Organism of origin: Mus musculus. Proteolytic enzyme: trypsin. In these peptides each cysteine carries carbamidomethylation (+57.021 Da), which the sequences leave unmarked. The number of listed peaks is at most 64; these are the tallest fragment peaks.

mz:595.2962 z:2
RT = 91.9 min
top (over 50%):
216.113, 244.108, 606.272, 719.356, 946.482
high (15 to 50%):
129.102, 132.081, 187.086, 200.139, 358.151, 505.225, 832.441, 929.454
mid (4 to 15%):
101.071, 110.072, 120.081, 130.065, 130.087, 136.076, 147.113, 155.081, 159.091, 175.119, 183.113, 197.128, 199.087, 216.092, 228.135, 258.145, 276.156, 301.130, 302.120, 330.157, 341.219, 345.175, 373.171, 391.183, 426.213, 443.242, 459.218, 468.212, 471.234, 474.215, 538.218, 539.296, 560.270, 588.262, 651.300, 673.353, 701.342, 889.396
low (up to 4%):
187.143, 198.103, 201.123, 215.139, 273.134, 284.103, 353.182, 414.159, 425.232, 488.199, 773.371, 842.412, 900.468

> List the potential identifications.
1. GWNILTNS(+27.99)EK, 0.90

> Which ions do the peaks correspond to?
147.11 [y1]; 276.16 [y2]; 391.18 [y3]; 505.23 [y4]; 606.27 [y5]; 719.36 [y6]; 832.44 [y7]; 946.48 [y8]; 244.11 [b2]; 358.15 [b3]; 471.23 [b4]; 129.10 [y1-H2O]; 130.09 [y1-NH3]; 258.15 [y2-H2O]; 373.17 [y3-H2O]; 488.20 [y4-NH3]; 588.26 [y5-H2O]; 701.34 [y6-H2O]; 929.45 [y8-NH3]; 216.11 [a2]; 330.16 [a3]; 443.24 [a4]; 187.14 [internal LT-CO]; 197.13 [internal LT-H2O]; 200.14 [internal NI-CO]; 215.14 [internal LT]; 228.14 [internal NI]; 273.13 [internal WN-CO]; 301.13 [internal WN]; 341.22 [internal NIL]; 159.09 [immonium W]

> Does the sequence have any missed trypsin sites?
Zero.

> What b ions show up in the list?
b2, b3 and b4.

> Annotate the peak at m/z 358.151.
Ion b3 is the peak at m/z 358.151: the first 3 residues (GWN), charge 1+.

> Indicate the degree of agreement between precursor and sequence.
The m/z should be 595.2960 in theory, so the error is +0.3 ppm.